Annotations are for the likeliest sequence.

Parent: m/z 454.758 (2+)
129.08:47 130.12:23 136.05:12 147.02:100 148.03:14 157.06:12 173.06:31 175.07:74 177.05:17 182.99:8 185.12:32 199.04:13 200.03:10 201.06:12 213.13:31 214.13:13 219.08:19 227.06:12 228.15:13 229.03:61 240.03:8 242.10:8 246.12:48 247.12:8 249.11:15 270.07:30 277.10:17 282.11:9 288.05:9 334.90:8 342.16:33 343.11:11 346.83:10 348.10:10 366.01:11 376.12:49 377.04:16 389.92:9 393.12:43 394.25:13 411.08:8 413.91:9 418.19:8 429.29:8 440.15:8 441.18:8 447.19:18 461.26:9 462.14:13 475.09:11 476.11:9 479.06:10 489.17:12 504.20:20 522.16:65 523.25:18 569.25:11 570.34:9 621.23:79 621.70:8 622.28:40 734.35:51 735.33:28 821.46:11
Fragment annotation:
mz,ion
129.08,y1-H2O
147.02,y1 or a2
157.06,b2-H2O
175.07,b2
229.03,y2-NH3
246.12,y2
270.07,b3-H2O
288.05,b3
376.12,y3-NH3
377.04,y3-NH3 13C
393.12,y3
394.25,y3 13C
504.20,y4-H2O
522.16,y4
523.25,y4 13C
621.23,y5
734.35,y6
735.33,y6 13C
821.46,y7
Call: SSLVEFVK
Probability: 99%
Calculated mass: 907.5015 Da | Share of listed intensity explained: 56% | Backbone bonds with an ion: 6 of 7 | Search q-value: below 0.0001 | Source protein: Methylglyoxal synthase (mgsA, Q10YJ6) | Position in protein: 165-172 | Species: Trichodesmium erythraeum | Observed mass: 907.501 Da | Residues whose order the peaks leave open: V7-K8

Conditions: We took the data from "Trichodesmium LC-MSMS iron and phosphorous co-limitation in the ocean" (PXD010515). Species: Trichodesmium erythraeum IMS101. Sample conditions: strain: IMS101. Proteolysis was carried out with trypsin. Spectra from Orbitrap Fusion. Fragments were measured at unit resolution, so match them within 0.5 m/z.